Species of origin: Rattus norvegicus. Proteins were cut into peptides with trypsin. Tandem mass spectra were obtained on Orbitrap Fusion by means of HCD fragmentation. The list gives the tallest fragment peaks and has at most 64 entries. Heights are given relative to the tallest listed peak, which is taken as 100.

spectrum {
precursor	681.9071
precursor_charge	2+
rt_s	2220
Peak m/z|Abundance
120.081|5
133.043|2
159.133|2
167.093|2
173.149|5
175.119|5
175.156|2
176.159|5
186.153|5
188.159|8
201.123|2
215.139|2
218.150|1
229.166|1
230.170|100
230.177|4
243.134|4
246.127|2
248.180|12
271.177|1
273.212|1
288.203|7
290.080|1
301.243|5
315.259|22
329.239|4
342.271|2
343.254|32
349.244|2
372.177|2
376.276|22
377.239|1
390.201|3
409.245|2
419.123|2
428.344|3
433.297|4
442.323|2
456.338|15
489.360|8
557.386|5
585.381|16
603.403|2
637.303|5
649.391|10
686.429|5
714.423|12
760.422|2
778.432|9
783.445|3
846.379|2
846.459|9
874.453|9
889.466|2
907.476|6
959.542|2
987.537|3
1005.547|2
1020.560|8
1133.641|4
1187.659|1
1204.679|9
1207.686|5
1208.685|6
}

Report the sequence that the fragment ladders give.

The precursor appears at m/z 681.9071 with charge 2+; its neutral mass is 1361.800 Da.

The y series goes from the C-terminus, and its starting value is water plus a proton (19.018):
y1 376.276: +357.258 = K(+229.16)
y2 489.360: +113.084 = L/I
y3 649.391: +160.031 = C(+57.02)
y4 778.432: +129.041 = E
y5 907.476: +129.044 = E
y6 1020.560: +113.084 = L/I
Interval from the last y ion to the full peptide (MH+): 342.25 = L/I with the terminal +229.16

b series (read from the N-terminus; start 1.007, a proton):
b1 343.254: +342.247 = L/I with the terminal +229.16
b2 456.338: +113.084 = L/I
b3 585.381: +129.043 = E
b4 714.423: +129.042 = E
b5 874.453: +160.030 = C(+57.02)
b6 987.537: +113.084 = L/I
Last b -> MH+ - H2O (whole peptide): 357.26 = K(+229.16)

Answer: the peptide is [TMT6plex]-LLEEC[Carbamidomethyl]LK[TMT6plex], with calculated mass 1361.799 Da. The mass differences alone cannot distinguish L from I.

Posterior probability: 0.99
Fragment matches:
y1: 376.276
y2: 489.360
y3: 649.391
y4: 778.432
y5: 907.476
y6: 1020.560
b1: 343.254
b2: 456.338
b3: 585.381
b4: 714.423
b5: 874.453
b6: 987.537
y4-H2O: 760.422
y5-H2O: 889.466
a1: 315.259
a2: 428.344
a3: 557.386
a4: 686.429
a5: 846.459
a6: 959.542
int(LE-CO): 215.139
int(LE): 243.134
int(EC[Carbamidomethyl]): 290.080
int(LEE): 372.177
int(EEC[Carbamidomethyl]): 419.123
immonium C(cam): 133.043
tag ion: 230.170